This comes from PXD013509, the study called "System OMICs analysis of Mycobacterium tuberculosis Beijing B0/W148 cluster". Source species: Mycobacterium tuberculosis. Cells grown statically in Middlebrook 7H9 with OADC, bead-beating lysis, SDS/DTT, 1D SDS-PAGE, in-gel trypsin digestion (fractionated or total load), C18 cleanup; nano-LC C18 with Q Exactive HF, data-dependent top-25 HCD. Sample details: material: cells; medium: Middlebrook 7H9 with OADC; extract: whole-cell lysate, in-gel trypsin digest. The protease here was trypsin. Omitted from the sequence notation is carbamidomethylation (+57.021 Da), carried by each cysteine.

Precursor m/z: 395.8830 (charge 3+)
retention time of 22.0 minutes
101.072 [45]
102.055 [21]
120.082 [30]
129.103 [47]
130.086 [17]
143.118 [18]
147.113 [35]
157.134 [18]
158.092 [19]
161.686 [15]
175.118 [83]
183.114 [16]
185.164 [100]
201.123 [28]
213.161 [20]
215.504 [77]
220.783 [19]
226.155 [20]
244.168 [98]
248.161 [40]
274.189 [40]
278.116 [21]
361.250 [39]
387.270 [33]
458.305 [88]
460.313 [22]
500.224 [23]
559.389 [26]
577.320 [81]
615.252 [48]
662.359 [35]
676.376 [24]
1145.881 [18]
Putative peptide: DNRNDLAIVR
Confidence in the match: 0.99
PTMs: none | Chemical formula: C48H84N18O17 | Error: +0.8 ppm | Bond coverage: 6 of 9 | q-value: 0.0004 | Organism: Mycobacterium tuberculosis | Observed mass: 1184.627 Da
Assigned peaks: 458.305 y4, 175.118 y1, 615.252 b5, 274.189 y2, 387.270 y3, 500.224 b4, 158.092 y1-NH3